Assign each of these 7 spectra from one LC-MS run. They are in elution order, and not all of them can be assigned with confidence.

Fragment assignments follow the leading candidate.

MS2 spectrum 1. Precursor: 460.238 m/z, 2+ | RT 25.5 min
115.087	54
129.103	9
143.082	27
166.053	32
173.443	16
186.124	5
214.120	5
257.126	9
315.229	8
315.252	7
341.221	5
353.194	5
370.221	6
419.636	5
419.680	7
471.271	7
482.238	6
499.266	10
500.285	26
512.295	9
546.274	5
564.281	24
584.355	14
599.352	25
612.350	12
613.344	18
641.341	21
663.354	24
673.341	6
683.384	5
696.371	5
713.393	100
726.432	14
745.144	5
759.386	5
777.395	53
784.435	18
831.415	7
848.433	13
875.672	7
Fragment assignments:
115.087  a2
143.082  b2
166.053  y1
186.124  internal-NV-CO
214.120  internal-NV
257.126  b3
370.221  internal-NVR
499.266  internal-NVRE
500.285  y4-CH4SO
512.295  b5
546.274  y4-H2O
564.281  y4
599.352  y5-CH4SO
613.344  a6
641.341  b6
663.354  y5
713.393  y6-CH4SO
759.386  y6-H2O
777.395  y6
784.435  y7-CH4SO
831.415  y7-NH3
848.433  y7
Putative peptide: AANVRELM[Oxidation] (99%)

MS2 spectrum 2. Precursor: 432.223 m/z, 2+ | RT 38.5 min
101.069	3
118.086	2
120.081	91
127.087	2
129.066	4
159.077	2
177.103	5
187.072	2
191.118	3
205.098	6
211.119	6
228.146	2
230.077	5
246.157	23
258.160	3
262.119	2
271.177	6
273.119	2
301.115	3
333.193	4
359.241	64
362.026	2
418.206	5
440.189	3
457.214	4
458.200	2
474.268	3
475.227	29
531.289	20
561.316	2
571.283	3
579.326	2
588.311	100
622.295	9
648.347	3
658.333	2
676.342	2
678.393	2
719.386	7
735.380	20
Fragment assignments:
101.069  a2
120.081  imm F
129.066  b2
159.077  internal-DA-CO
177.103  internal-FG-CO
187.072  internal-DA
205.098  internal-FG
228.146  internal-AR
230.077  internal-GGD
262.119  internal-FGG
271.177  y2-NH3
301.115  internal-GGDA
359.241  y3
474.268  y4
531.289  y5
571.283  y6-NH3
588.311  y6
735.380  y7
Putative peptide: GAFGGDARL (95%)

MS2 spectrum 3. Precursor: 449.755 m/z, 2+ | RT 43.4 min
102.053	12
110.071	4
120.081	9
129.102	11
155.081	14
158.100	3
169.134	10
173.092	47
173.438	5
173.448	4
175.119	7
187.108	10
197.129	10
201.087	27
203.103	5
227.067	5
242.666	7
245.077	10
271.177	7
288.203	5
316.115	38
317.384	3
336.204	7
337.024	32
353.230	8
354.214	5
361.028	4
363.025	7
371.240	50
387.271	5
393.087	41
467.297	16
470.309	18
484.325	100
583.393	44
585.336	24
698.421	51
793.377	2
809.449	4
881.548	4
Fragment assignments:
169.134  internal-VP-CO
173.092  a2
197.129  internal-VP
201.087  b2
227.067  internal-ED-H2O
242.666  y4 2+
245.077  internal-ED
271.177  y2-NH3
288.203  y2
316.115  b3
353.230  internal-PVR
387.271  y3
467.297  y4-NH3
484.325  y4
583.393  y5
698.421  y6
809.449  y7-H2O
Putative peptide: AEDVPVRI (95%)

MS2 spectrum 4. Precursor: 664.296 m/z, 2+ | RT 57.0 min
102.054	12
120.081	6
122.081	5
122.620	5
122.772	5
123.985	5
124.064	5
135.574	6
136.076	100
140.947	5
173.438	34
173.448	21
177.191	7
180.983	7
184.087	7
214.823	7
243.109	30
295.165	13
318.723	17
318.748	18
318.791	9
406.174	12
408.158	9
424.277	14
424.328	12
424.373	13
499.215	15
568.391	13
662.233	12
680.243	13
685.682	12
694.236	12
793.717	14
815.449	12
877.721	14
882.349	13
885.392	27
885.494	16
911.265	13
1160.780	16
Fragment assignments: none made
Putative peptide: none found

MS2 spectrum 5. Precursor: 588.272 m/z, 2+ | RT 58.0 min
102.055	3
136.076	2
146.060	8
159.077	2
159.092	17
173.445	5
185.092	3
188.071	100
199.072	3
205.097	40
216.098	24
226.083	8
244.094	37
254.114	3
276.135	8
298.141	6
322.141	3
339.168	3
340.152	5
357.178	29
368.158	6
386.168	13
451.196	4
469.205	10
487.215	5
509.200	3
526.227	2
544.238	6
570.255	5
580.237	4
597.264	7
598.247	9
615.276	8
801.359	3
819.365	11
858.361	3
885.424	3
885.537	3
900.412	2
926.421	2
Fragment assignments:
102.055  imm E
159.077  internal-TG
159.092  imm W
185.092  internal-PS
205.097  y1
216.098  a2
226.083  b2-H2O
244.094  b2
276.135  y2
339.168  b3-H2O
340.152  b3-NH3
357.178  b3
386.168  internal-PSSN
487.215  internal-PSSNT
544.238  internal-PSSNTG
801.359  y8-H2O
819.365  y8
900.412  b9
Putative peptide: NELPSSNTGAW (90%)

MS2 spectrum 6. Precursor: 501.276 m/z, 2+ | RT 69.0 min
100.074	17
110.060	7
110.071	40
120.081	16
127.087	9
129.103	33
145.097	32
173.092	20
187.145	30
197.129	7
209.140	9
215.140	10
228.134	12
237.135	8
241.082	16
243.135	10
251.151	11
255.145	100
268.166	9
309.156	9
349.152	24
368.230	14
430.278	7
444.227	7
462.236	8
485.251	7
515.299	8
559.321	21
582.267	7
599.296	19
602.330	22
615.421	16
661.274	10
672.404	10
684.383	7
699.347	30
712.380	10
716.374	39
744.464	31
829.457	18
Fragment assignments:
100.074  y1-H2O
110.071  imm H
120.081  imm F
145.097  a2
173.092  b2
187.145  internal-TL-CO
197.129  internal-TL-H2O
215.140  internal-TL
228.134  internal-LN
237.135  y2-H2O
251.151  internal-IH
255.145  y2
268.166  b3-H2O
349.152  internal-NSF
368.230  y3
462.236  internal-LNSF
485.251  internal-SFIH
515.299  y4
602.330  y5
699.347  y6-NH3
716.374  y6
829.457  y7
Putative peptide: ATLNSFIHV (99%)

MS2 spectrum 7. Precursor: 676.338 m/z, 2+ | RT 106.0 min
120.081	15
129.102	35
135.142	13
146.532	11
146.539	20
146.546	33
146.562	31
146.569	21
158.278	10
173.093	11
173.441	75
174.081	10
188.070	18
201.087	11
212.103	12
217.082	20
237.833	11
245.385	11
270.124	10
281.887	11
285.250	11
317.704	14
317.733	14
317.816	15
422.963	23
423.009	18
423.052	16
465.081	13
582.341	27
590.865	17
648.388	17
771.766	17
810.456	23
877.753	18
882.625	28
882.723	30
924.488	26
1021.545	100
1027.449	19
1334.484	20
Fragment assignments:
120.081  imm F
217.082  b2
582.341  y4
810.456  y6
924.488  y7
1021.545  y8
Putative peptide: SENPNEVFRFL (98%)

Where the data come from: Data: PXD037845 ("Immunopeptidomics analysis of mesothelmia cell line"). Organism: Homo sapiens. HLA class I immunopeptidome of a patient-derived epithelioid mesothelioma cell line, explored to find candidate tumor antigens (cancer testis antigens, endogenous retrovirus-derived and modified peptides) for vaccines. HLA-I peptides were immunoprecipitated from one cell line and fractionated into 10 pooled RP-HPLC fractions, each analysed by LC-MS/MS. Digestion: none; peptides measured without protease treatment. Spectra were acquired on Orbitrap Fusion.